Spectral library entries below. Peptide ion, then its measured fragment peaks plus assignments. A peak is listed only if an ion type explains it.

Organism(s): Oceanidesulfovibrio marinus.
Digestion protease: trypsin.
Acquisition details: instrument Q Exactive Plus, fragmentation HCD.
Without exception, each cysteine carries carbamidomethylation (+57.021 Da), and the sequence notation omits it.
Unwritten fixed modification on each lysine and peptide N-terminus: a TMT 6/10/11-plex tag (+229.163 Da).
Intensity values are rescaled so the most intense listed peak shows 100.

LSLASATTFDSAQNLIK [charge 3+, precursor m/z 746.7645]
1236.668;8 "b10",974.572;12 "b8",956.563;11 "b8-H2O",873.523;17 "b7",855.512;6 "b7-H2O",844.545;10 "y5",827.519;8 "y5-NH3",772.476;18 "b6",716.486;28 "y4",701.439;14 "b5",
614.407;15 "b4",602.443;23 "y3",543.370;7 "b3",489.359;83 "y2",376.275;100 "y1",364.149;8 "internal-TFD",243.108;7 "internal-QN",230.170;18 "cleaved tag",159.076;6 "internal-AS",120.081;31 "imm. F"
Confidence: 99%

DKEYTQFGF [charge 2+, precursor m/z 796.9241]
1223.669;7 "b6",1095.615;5 "b5",994.560;5 "b4",831.498;5 "b3",788.409;22 "parent-NH3²⁺",787.916;9 "parent-H2O²⁺",714.382;29 "b8²⁺",685.871;47 "b7²⁺",612.337;100 "b6²⁺",603.332;14 "b6-H2O²⁺",
548.308;21 "b5²⁺",539.304;5 "b5-H2O²⁺",497.784;10 "b4²⁺",370.176;5 "y3",345.197;18 "b1",230.170;27 "cleaved tag",230.113;4 "internal-TQ",223.107;12 "y2",205.097;8 "y2-H2O",166.086;11 "y1",
120.081;21 "imm. F"
Confidence: 99%

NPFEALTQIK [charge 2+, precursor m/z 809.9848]
1275.750;26 "y9",1243.688;6 "b9",1130.601;6 "b8",1031.630;6 "y7",1002.547;5 "b7",902.587;13 "y6",901.497;10 "b6",831.549;9 "y5",801.472;22 "parent-NH3²⁺",800.978;6 "parent-H2O²⁺",
788.406;12 "b5",718.465;20 "y4",717.376;17 "b4",617.418;11 "y3",588.333;6 "b3",489.359;19 "y2",376.275;53 "y1",344.213;100 "b1",316.218;15 "a1",230.170;63 "cleaved tag",
120.081;6 "imm. F"
Confidence: 99%